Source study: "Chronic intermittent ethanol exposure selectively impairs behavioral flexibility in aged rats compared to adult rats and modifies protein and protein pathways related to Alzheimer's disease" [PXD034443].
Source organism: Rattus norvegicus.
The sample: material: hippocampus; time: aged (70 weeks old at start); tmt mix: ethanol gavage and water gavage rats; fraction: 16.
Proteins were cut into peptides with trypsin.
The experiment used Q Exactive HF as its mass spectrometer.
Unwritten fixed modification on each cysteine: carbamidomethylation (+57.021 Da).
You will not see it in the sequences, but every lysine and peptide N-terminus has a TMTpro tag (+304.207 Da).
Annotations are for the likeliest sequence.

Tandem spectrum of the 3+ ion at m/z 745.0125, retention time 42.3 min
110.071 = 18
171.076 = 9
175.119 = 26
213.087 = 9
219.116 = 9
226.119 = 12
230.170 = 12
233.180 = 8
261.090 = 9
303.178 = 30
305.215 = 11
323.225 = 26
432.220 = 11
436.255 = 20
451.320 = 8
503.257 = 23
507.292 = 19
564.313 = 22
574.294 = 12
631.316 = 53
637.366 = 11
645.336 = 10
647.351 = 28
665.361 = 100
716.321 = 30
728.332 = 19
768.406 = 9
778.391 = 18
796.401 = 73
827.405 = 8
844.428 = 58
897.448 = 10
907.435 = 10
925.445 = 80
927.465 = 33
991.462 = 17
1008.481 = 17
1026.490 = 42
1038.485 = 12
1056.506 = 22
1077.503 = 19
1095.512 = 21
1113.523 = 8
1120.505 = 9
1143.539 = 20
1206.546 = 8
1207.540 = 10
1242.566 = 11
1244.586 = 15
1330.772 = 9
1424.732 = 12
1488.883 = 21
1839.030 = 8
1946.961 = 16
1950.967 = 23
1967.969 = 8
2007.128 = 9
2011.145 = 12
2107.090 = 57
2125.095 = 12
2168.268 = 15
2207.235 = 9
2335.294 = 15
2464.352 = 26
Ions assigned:
175.119	y1
261.090	internal-ME
303.178	y2
305.215	whole tag
432.220	y3
436.255	b1
503.257	y4
507.292	b2
564.313	b3
574.294	y5
631.316	y6
637.366	a4
647.351	b4-H2O
665.361	b4
728.332	y7-NH3
768.406	a5
778.391	b5-H2O
796.401	b5
827.405	y8-NH3
844.428	y8
897.448	a6
907.435	b6-H2O
925.445	b6
927.465	y9-CH4SO
991.462	y9
1008.481	b7-H2O
1026.490	b7
1056.506	y10-CH4SO
1095.512	b8-H2O
1113.523	b8
1120.505	y10
1143.539	y11-CH4SO
1207.540	y11
1242.566	b9
1244.586	y12-CH4SO
Peptide call: MAGTMETSEM[+15.9949]VNGAAEQR
How sure: 99%
Lower-ranked matches: n/a
Precursor error: +0.5 ppm
Cleavages seen: 16 of 17
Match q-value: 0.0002
Protein: Spectrin beta chain (Sptbn1, A6JQC5)
Residues: 2140-2157
Taxon: Rattus norvegicus
Order taken from the database: V11-N12